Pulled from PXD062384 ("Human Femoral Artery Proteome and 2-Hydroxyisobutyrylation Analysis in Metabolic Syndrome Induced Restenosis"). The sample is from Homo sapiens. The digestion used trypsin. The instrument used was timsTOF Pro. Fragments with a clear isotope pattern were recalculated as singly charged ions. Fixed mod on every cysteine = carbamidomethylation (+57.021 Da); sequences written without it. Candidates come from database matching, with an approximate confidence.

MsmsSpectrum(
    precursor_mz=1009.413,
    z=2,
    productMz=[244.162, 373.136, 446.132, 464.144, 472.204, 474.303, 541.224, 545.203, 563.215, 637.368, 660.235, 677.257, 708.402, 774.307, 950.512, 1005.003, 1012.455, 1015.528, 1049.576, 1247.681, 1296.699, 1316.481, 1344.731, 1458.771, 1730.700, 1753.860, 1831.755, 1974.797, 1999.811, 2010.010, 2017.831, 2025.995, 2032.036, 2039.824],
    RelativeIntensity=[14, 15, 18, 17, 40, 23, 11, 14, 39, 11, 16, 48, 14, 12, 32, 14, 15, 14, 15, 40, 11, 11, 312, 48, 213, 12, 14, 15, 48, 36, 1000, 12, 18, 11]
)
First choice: WTPYQGCEALCCPEPK and a sodium ion in place of a proton (+21.982 Da), position not fixed by the fragments
Confidence: 0.40
Other candidates: none
Precursor neutral mass: 2016.811 Da
Fragment ions:
244.162: y2
1730.700: y14
1831.755: y15
2017.831: precursor